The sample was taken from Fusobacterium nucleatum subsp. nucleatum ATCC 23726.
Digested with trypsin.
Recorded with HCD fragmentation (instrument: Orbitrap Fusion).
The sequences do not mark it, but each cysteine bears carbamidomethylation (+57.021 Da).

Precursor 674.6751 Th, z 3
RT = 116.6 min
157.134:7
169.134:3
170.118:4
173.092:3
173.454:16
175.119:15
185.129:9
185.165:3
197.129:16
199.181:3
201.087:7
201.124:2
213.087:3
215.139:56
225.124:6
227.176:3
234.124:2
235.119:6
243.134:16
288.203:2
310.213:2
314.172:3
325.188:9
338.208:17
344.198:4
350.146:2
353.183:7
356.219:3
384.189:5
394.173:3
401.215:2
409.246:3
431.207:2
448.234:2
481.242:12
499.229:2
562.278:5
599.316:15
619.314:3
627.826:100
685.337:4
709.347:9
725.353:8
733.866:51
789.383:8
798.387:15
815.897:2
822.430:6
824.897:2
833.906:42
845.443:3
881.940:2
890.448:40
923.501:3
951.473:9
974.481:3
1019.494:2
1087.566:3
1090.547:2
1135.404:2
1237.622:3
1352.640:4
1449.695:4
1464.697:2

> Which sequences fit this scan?
EILAEPDFREIFNCIR [99%]

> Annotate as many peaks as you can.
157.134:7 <internal LA-CO>
169.134:3 <n/a>
170.118:4 <n/a>
173.092:3 <internal AE-CO>
173.454:16 <n/a>
175.119:15 <y1>
185.129:9 <internal LA>
185.165:3 <n/a>
197.129:16 <n/a>
199.181:3 <internal IL-CO>
201.087:7 <internal AE>
201.124:2 <n/a>
213.087:3 <internal PD>
215.139:56 <a2>
225.124:6 <b2-H2O>
227.176:3 <internal IL>
234.124:2 <n/a>
235.119:6 <n/a>
243.134:16 <b2>
288.203:2 <y2>
310.213:2 <n/a>
314.172:3 <internal LAE>
325.188:9 <n/a>
338.208:17 <b3-H2O>
344.198:4 <n/a>
350.146:2 <n/a>
353.183:7 <n/a>
356.219:3 <b3>
384.189:5 <n/a>
394.173:3 <n/a>
401.215:2 <n/a>
409.246:3 <b4-H2O>
431.207:2 <y3-NH3>
448.234:2 <y3>
481.242:12 <n/a>
499.229:2 <n/a>
562.278:5 <y4>
599.316:15 <n/a>
619.314:3 <y9-NH3^2>
627.826:100 <y9^2>
685.337:4 <y10^2>
709.347:9 <y5>
725.353:8 <y11-NH3^2>
733.866:51 <y11^2>
789.383:8 <y12-H2O^2>
798.387:15 <y12^2>
815.897:2 <n/a>
822.430:6 <y6>
824.897:2 <y13-H2O^2>
833.906:42 <y13^2>
845.443:3 <n/a>
881.940:2 <y14-NH3^2>
890.448:40 <y14^2>
923.501:3 <n/a>
951.473:9 <y7>
974.481:3 <n/a>
1019.494:2 <n/a>
1087.566:3 <n/a>
1090.547:2 <y8-NH3>
1135.404:2 <n/a>
1237.622:3 <y9-NH3>
1352.640:4 <y10-NH3>
1449.695:4 <y11-NH3>
1464.697:2 <n/a>

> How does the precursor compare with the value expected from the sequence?
Since the calculated m/z is 674.6753, the error works out to -0.3 ppm.